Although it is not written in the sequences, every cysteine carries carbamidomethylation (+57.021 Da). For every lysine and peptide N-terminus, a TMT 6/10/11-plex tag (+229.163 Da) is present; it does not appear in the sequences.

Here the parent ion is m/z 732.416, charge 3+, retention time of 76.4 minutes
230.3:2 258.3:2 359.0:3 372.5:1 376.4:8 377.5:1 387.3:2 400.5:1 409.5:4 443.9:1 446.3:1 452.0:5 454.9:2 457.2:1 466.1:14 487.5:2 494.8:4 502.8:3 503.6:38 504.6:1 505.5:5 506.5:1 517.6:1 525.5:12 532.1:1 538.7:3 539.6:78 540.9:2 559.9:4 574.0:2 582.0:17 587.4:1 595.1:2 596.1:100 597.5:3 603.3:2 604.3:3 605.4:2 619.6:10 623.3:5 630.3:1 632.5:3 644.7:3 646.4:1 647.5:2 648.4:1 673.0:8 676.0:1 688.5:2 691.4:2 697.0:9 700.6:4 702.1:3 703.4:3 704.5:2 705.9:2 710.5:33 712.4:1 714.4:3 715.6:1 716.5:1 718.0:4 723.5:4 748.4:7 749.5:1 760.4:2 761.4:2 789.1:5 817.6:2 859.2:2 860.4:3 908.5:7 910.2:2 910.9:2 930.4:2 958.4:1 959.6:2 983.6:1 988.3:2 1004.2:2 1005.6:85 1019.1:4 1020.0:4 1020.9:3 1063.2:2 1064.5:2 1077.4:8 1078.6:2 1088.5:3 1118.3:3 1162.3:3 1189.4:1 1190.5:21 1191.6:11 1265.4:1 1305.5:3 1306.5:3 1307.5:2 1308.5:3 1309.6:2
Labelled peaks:
376.4 y1
377.5 y1 M+1
466.1 b4^2+
503.6 y6^2+
505.5 y2
506.5 y2 M+1
539.6 b5^2+
559.9 y7^2+
596.1 b6^2+
619.6 y3
644.7 b7^2+
688.5 a2
748.4 y4
749.5 y4 M+1
789.1 b9^2+
908.5 y5
1005.6 y6
Ranking:
1) KETLFIPCENEK, 0.99
Mods: only the fixed ones; Intensity explained: 56%; Bond coverage: 8 of 11; Organism: Homo sapiens

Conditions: Source organism: Homo sapiens. Recorded for this sample: run type: fraction series; material: hiPSC-derived pancreatic endocrine cells and adult pancreatic islets (mixed in TMT pool); extract: basic pH reversed-phase peptide fraction. The proteins underwent trypsin digestion. Mass spectrometer Orbitrap Fusion, fragmentation CID. Fragments were measured at unit resolution, so match them within 0.5 m/z.